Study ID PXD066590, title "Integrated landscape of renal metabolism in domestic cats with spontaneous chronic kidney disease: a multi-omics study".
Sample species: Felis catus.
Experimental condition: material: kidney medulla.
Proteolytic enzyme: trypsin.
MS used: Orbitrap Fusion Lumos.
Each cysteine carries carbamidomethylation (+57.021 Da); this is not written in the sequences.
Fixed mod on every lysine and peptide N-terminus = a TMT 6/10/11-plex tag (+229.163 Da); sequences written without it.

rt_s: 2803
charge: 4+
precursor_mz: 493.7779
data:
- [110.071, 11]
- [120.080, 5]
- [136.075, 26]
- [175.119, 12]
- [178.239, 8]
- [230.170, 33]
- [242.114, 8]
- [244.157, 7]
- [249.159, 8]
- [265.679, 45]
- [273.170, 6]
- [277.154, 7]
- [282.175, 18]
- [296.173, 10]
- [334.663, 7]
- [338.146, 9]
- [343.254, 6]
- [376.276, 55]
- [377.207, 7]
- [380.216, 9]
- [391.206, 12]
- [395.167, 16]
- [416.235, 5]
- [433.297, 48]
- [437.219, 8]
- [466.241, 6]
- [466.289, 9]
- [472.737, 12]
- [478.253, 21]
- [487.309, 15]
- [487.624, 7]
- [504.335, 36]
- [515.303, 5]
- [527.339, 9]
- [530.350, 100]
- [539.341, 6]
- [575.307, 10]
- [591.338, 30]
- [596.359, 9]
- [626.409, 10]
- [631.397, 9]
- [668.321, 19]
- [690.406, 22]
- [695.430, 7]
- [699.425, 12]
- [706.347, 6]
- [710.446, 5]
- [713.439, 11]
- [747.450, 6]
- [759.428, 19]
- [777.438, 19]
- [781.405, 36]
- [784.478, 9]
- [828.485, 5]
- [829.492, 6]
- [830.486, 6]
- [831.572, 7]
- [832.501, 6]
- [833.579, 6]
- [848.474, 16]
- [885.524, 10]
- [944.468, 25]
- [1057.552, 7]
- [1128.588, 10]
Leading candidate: HGDEIYIAPSGVQK - 0.99
Modifications: only the fixed ones
Chemical formula: C83[13C]8H144N20[15N]2O26
Precursor mass error: -0.3 ppm
Source protein: Methylthioribulose-1-phosphate dehydratase (APIP, A0ABI7YLJ1)
Protein positions: 36-49
Measured neutral mass: 1971.082 Da
Matched peaks: [(376.276, "y(1)"), (504.335, "y(2)"), (747.450, "y(5)"), (668.321, "b(4)"), (334.663, "b(4) 2+"), (781.405, "b(5)"), (391.206, "b(5) 2+"), (944.468, "b(6)"), (472.737, "b(6) 2+"), (1057.552, "b(7)"), (1128.588, "b(8)"), (487.309, "y(2)-NH3"), (244.157, "y(2)-NH3 2+"), (242.114, "PSG internal"), (110.071, "imm H"), (136.075, "imm Y"), (230.170, "whole tag")]